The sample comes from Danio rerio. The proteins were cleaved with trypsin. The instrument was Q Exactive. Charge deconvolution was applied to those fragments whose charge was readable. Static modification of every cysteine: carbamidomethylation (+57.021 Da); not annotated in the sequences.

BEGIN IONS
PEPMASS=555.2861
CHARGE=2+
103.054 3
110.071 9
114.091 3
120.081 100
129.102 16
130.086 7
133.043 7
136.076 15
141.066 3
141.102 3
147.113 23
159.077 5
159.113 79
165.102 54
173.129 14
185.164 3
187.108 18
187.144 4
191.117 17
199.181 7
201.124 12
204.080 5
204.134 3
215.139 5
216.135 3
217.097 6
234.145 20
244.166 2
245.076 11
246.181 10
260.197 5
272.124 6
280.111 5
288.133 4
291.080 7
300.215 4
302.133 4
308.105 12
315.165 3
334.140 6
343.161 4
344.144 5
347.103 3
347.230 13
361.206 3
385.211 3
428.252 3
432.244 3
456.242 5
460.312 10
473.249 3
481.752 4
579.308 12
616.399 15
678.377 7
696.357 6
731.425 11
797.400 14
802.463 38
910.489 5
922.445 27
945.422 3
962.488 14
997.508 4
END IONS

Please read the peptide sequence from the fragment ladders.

The precursor's neutral mass is 1108.558 Da, given m/z 555.2861 and charge 2+.

The y series is read from the C-terminus and starts from water plus a proton (19.018):
y1 147.113: +128.095 = K
y2 234.145: +87.032 = S
y3 347.230: +113.085 = L/I
y4 460.312: +113.082 = L/I
y? 616.399: +156.087 = a gap that could be R, or G + V
y? 731.425: +115.026 = D
y? 802.463: +71.038 = A
y? 962.488: +160.025 = C(+57.02)
From the final y ion to the whole peptide (MH+): 147.08 = F

Reading, N- to C-terminus: FCAD{156.087}LLSK (unresolved stretches are given as masses). Each L may be isoleucine.

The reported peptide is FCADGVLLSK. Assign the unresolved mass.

156.087 Da is GV, whose residues add up to 156.090.
Calculated mass 1108.559 Da; observed 1108.558 Da.

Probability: 99%
Identified fragments:
imm F	120.081
y8	802.463
y1	147.113
y2	234.145
y1-H2O	129.102
y6	616.399
y9	962.488
y3	347.230
b2	308.105
y7	731.425
y4	460.312
imm C(cam)	133.043
y1-NH3	130.086
int. DGV	272.124
a2	280.111
int. ADGV	343.161
y9 2+	481.752
y2-H2O	216.135
int. CAD	347.103